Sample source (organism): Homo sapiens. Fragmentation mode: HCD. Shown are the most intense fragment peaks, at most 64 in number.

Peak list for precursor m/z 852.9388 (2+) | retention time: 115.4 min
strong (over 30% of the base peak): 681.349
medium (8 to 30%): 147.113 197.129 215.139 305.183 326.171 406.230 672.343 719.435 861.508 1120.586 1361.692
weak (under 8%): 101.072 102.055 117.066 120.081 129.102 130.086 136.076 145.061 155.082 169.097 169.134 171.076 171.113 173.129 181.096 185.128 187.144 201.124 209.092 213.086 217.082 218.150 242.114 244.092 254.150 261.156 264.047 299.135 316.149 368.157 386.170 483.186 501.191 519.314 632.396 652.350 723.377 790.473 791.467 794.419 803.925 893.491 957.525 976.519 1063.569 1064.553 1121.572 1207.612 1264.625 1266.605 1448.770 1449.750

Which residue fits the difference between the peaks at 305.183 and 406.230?
The gap is 101.047, which matches threonine (T), residue mass 101.048.

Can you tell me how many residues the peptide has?
The peptide is 18 residues long.

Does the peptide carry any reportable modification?
No, none.

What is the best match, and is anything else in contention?
#1 LTEPGSGSDAASLLTSAK [0.99]

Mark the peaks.
ion	m/z
y1	147.113
y2	218.150
y3	305.183
y4	406.230
y5	519.314
y6	632.396
y7	719.435
y8	790.473
y9	861.508
y11	1063.569
y12	1120.586
y13	1207.612
y15	1361.692
y15++	681.349
b2	215.139
y1-H2O	129.102
y1-NH3	130.086
y2-NH3	201.124
y15-H2O++	672.343
b2-H2O	197.129
b3-H2O	326.171
a2	187.144
internal GS-CO	117.066
internal GS	145.061
internal PG	155.082
internal PGS	242.114
internal PGSG	299.135
internal PGSGS	386.170
internal PGSGSD	501.191
E immonium	102.055

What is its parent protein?
Isobutyryl-CoA dehydrogenase, mitochondrial (ACAD8, Q9UKU7), residues 160 to 177.

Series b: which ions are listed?
b2.

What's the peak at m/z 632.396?
m/z 632.396 = y6; the last 6 residues (LLTSAK), charge 1+.